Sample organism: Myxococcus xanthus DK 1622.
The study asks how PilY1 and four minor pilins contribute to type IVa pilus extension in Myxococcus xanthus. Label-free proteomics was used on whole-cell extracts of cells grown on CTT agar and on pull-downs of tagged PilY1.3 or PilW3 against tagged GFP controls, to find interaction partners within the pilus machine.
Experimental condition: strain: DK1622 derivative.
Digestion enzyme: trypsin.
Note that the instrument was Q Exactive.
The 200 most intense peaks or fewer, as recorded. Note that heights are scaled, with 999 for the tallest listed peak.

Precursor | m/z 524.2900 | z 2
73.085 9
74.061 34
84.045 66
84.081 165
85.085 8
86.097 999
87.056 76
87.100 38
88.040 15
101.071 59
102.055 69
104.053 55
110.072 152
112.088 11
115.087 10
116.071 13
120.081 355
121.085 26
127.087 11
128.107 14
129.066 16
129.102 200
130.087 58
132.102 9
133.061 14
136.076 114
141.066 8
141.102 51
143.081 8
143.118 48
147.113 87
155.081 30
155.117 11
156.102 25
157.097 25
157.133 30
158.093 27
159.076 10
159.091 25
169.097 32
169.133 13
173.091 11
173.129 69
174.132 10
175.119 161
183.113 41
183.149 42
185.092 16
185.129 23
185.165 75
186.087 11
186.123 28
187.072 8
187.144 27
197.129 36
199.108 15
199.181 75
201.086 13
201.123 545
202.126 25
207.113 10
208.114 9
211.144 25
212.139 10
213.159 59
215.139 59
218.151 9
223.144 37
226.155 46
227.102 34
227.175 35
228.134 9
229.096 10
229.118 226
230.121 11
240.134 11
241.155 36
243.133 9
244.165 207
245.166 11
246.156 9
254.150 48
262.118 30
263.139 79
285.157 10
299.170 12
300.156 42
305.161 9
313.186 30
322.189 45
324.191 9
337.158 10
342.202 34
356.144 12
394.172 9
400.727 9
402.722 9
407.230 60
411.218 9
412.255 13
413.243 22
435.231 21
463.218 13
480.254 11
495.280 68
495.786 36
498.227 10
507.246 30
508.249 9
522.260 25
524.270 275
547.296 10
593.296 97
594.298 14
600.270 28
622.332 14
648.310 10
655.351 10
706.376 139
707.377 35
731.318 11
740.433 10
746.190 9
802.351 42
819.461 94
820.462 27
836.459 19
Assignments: 147.11 [y1 +K] | 244.17 [y2 +P] | 407.23 [y3 +Y] | 522.26 [y4 +D] | 593.30 [y5 +A] | 706.38 [y6 +L] | 819.46 [y7 +I] | 229.12 [b2 +DI] | 342.20 [b3 +I] | 129.10 [y1-H2O] | 130.09 [y1-NH3] | 226.16 [y2-H2O] | 324.19 [b3-H2O] | 88.04 [a1] | 201.12 [a2] | 157.13 [int. LA-CO] | 159.08 [int. AD-CO] | 185.13 [int. LA] | 187.07 [int. AD] | 199.18 [int. II-CO] | 227.18 [int. II] | 300.16 [int. LAD] | 463.22 [int. LADY] | 84.08 [K-NH3 immonium] | 86.10 [L/I immonium] | 136.08 [Y immonium] | 85.09 [K-NH3 immonium isotope] | 87.10 [L/I immonium isotope] | 202.13 [a2 isotope] | 230.12 [b2 isotope] | 245.17 [y2 isotope] | 594.30 [y5 isotope] | 707.38 [y6 isotope] | 820.46 [y7 isotope]
Suggested sequence: DIILADYPK, almost certain, 99%
Molecular formula: C49H78N10O15; Theoretical neutral mass: 1046.5648 Da; Intensity explained: 53%; Backbone bonds with an ion: 7 of 8; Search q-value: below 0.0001; Precursor neutral mass: 1046.565 Da